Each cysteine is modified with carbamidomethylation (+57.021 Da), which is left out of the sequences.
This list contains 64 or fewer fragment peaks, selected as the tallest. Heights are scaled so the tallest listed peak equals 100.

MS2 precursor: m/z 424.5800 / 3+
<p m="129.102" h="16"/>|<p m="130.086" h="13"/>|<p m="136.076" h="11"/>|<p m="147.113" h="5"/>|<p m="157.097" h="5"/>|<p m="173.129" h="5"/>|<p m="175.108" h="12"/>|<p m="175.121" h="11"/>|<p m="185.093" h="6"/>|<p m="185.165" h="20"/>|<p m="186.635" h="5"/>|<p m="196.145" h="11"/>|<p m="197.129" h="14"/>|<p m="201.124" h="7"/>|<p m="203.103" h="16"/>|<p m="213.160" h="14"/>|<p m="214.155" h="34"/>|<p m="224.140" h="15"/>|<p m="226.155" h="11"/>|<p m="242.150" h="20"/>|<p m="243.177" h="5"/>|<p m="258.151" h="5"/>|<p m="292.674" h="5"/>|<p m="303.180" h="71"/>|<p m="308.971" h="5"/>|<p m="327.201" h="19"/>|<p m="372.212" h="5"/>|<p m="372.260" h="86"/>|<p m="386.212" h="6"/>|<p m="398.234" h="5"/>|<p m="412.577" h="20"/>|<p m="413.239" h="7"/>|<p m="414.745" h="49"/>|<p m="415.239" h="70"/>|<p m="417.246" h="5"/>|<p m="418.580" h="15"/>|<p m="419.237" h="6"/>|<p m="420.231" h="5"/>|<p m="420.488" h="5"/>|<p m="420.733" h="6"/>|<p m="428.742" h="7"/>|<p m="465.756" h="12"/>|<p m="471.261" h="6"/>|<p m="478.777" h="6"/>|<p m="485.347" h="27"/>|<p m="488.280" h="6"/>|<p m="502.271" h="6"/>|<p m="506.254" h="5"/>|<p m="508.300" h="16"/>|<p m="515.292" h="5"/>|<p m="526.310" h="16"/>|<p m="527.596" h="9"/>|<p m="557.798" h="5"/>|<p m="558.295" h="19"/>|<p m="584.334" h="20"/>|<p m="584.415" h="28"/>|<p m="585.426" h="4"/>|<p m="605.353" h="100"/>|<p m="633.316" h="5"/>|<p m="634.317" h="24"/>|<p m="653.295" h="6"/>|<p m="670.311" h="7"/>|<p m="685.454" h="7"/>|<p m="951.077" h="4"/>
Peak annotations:
147.113 y1 +K
372.260 y3 +PK
186.635 y3²⁺
485.347 y4 +L
243.177 y4²⁺
584.415 y5 +V
685.454 y6 +T
203.103 b2 +TT
129.102 y1-H2O
130.086 y1-NH3
526.310 y10-H2O²⁺
185.093 b2-H2O
670.311 b7-H2O
175.108 a2
418.580 parent-H2O³⁺
Shortlist:
  TTVNNGTVLPKK (90%)
Elemental formula: C55H98N16O18; Share of listed intensity explained: 26%; Cleavages seen: 6 of 11; Protein match: Echinoderm microtubule-associated protein-like 1 (EML1, O00423); Residues: 95-106; Organism: Homo sapiens; Neutral mass: 1270.718 Da

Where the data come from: The biological source of the sample is Homo sapiens. The proteins were cleaved with trypsin. For these spectra the fragmentation method was HCD.